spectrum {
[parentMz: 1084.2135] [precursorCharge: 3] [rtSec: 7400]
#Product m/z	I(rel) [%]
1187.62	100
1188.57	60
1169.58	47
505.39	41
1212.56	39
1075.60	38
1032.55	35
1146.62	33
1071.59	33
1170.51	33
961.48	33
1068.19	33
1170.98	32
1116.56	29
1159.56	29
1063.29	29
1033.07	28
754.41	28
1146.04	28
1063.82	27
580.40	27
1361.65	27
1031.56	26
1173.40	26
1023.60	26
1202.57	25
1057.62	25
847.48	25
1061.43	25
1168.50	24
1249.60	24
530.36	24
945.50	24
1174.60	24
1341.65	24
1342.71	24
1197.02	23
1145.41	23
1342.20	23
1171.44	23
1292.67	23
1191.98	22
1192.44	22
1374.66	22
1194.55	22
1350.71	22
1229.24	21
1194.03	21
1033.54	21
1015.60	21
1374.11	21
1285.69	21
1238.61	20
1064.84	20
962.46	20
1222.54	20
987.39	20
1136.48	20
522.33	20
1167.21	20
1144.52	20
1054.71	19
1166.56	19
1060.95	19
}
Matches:
#1 (tmt)-WNPWSTSVPYTTFIEHPMAGVDEK(tmt), 90%
Theoretical neutral mass: 3249.6211 Da; Share of listed intensity explained: 34%; From protein: Tumor protein p63-regulated gene 1-like protein (TPRG1L, Q32LJ4); Location: 182-205; Taxon: Bos taurus; Measured neutral mass: 3249.619 Da; Stretches of unproven order: W1-N2, P3-V8, P9-I14, P17-M18, A19-D22, E23-K24
Marked peaks:
m/z 505.39: y2
m/z 530.36: b2
m/z 847.48: y6
m/z 1032.55: y16++
m/z 1057.62: y8-H2O
m/z 1071.59: b7-NH3
m/z 1075.60: y8
m/z 1169.58: b8-H2O
m/z 1170.51: b8-H2O isotope
m/z 1187.62: b8
m/z 1188.57: b8 isotope
m/z 1202.57: b18++
m/z 1212.56: y9
m/z 1229.24: b19-H2O++
m/z 1341.65: y10
m/z 1361.65: y22++

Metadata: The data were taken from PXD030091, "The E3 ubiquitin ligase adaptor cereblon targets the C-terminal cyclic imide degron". Species listed for the study: Homo sapiens and Bos taurus. The study maps C-terminal cyclic imide post-translational modifications in proteins and tests whether the E3 ligase adaptor cereblon recognises them as degrons. Proteomes of tissues (red blood cells, bovine lens) and human cell lines were profiled by TMT-labelled quantitative proteomics to see how cereblon regulates these modifications globally. Sample details: material: eye lens; extract: tryptic peptides, high-pH reversed-phase fraction; fraction: 4. Protease used: trypsin. Instrument = Orbitrap Fusion Lumos; fragmentation = CID. MS2 resolution: low (0.5 m/z tolerance).